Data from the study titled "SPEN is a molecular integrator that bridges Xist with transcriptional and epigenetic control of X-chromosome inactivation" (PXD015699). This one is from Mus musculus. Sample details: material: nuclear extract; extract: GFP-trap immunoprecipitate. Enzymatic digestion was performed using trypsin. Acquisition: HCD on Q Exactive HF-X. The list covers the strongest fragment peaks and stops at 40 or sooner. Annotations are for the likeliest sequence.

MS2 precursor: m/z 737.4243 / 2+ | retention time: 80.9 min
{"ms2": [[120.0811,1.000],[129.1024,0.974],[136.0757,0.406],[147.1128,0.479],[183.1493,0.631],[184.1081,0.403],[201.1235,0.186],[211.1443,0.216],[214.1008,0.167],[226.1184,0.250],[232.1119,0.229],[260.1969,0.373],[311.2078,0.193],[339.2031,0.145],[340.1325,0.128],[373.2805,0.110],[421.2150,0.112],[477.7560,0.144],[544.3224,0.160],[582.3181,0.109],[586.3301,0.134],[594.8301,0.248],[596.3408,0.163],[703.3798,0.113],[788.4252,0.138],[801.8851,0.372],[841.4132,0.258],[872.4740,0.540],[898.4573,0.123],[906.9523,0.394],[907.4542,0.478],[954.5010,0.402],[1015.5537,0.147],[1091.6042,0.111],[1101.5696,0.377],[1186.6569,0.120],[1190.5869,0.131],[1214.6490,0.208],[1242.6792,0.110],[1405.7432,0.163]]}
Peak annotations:
y1 +K: 147.1128
y2 +L: 260.1969
y3 +I: 373.2805
b7: 841.4132
b7 2+: 421.2150
b8 +L: 954.5010
b8 2+: 477.7560
b9 +F: 1101.5696
b10 +I: 1214.6490
y1-H2O: 129.1024
a10: 1186.6569
Imm-F: 120.0811
Peptide: RDNNDLLLFILK [0.90]
Mods: none; Monoisotopic mass: 1472.8351 Da; Species: Mus musculus; Precursor neutral mass: 1472.834 Da; Order not shown by the fragments: R1-L7
Apparently also in the isolation window: QMPLPAGIYNLDDLKALGQR, 3+, precursor 738.40. Ions: y5 544.3224, y9 1015.5537, y11 1242.6792, y12 1405.7432